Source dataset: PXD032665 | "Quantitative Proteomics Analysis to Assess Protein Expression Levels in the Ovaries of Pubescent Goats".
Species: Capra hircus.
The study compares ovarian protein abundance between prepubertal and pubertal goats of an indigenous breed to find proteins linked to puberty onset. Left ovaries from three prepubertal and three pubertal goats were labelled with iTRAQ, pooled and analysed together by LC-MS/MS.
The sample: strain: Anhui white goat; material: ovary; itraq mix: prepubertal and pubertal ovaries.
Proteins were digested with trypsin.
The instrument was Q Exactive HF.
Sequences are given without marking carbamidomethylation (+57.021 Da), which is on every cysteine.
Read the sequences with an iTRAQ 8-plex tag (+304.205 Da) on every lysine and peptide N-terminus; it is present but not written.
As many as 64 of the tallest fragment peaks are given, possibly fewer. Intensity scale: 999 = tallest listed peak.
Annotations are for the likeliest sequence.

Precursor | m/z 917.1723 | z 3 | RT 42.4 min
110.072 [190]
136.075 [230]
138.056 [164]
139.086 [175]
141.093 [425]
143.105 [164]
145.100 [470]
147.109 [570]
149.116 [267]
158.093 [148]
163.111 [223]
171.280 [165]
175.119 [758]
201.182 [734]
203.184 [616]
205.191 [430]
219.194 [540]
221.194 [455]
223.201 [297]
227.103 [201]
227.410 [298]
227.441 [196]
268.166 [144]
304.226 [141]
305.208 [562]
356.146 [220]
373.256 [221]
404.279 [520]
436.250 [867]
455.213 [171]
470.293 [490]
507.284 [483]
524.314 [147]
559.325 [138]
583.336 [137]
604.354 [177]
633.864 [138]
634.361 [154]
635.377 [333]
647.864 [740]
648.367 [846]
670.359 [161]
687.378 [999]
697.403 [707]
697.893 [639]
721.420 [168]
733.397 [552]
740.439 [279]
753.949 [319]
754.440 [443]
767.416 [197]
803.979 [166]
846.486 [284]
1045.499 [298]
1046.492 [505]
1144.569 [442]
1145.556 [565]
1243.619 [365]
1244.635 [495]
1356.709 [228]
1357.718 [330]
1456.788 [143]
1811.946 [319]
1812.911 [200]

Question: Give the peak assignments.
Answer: 175.119 (y1), 373.256 (y3), 559.325 (y5), 687.378 (y6), 1045.499 (y9), 1144.569 (y10), 1243.619 (y11), 1356.709 (y12), 436.250 (b1), 507.284 (b2), 470.293 (b3++), 583.336 (b5++), 647.864 (b6++), 697.403 (b7++), 753.949 (b8++), 158.093 (y1-NH3), 670.359 (y6-NH3), 356.146 (int. PEE), 455.213 (int. PEEV), 648.367 (b6++ isotope), 1357.718 (y12 isotope)

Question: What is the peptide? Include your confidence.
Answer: MAKPEEVLVVENDQGEVVR - 99%